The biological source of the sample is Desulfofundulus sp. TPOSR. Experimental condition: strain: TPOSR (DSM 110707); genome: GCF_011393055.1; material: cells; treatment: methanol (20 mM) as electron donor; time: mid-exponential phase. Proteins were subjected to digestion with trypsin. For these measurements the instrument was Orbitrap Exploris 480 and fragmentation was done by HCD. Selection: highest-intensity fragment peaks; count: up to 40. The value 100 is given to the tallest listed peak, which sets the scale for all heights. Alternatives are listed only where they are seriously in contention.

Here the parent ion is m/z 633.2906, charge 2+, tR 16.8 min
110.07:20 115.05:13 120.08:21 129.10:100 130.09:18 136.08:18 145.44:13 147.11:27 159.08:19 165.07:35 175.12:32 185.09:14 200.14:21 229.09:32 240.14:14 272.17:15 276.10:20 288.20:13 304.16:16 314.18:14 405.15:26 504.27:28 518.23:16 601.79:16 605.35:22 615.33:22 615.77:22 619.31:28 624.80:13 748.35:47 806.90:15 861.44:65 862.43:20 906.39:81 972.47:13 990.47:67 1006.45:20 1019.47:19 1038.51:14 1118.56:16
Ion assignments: 175.12 = y1 +R, 304.16 = y2 +E, 504.27 = y4 +SI, 619.31 = y5 +D, 748.35 = y6 +E, 861.44 = y7 +L, 990.47 = y8 +E, 276.10 = b2 +M[+15.9949]Q, 405.15 = b3 +E, 518.23 = b4 +L, 972.47 = y8-H2O
ID: M[+15.9949]QELEDSIER
Confidence: 99%
Competing matches: nothing close
Modified residues: oxidation on M1
Chemical formula: C50H84N14O22S
Theoretical neutral mass: 1264.5605 Da
Source protein: ATP-dependent zinc metalloprotease FtsH (ftsH, A0A1M6DXY9)
Stretches of unproven order: M1-Q2, S7-I8